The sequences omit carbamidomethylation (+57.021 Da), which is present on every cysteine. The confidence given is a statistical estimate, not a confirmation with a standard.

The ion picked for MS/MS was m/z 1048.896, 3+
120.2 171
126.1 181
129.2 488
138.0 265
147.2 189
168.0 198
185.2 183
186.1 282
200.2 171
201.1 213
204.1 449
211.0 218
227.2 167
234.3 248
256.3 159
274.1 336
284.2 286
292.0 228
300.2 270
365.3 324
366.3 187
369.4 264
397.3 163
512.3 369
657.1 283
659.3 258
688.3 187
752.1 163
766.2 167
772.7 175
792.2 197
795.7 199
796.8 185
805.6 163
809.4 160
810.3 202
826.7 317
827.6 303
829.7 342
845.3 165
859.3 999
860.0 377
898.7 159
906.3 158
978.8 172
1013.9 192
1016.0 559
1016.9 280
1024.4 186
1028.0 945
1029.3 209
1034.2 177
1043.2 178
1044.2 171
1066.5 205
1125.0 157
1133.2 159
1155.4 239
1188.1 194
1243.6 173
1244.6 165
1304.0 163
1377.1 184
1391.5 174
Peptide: TIVRFNRPFLM(ox)IIVPTDTQNIFFMSK
ID confidence: 0.99
Monoisotopic mass: 3143.6664 Da
Share of listed intensity explained: 32%
Bond coverage: 11 of 25
Protein's organism: Homo sapiens
Residues the ladder does not order: T1-N6, R7-I13, P15-D17, Q19-N20
Annotated peaks: 859.3 is b14++; 1016.0 is b17++; 129.2 is y1-H2O+; 512.3 is y4+; 829.7 is b21+++; 365.3 is y3+; 659.3 is y5+; 234.3 is y2+; 1066.5 is b18++; 147.2 is y1+; 1043.2 is parent-H2O+++; 772.7 is y6+; 1243.6 is b21++; 120.2 is imm. F; 805.6 is y20+++; 809.4 is b13++; 898.7 is b15-H2O++

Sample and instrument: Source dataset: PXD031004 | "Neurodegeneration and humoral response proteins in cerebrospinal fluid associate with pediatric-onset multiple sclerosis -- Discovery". The sample was prepared from Homo sapiens. Conditions of this sample: material: cerebrospinal fluid; time: first demyelinating attack. The protease used was trypsin. Tandem mass spectra were obtained on Orbitrap Fusion. Low-resolution MS/MS; allow 0.5 m/z on fragment masses.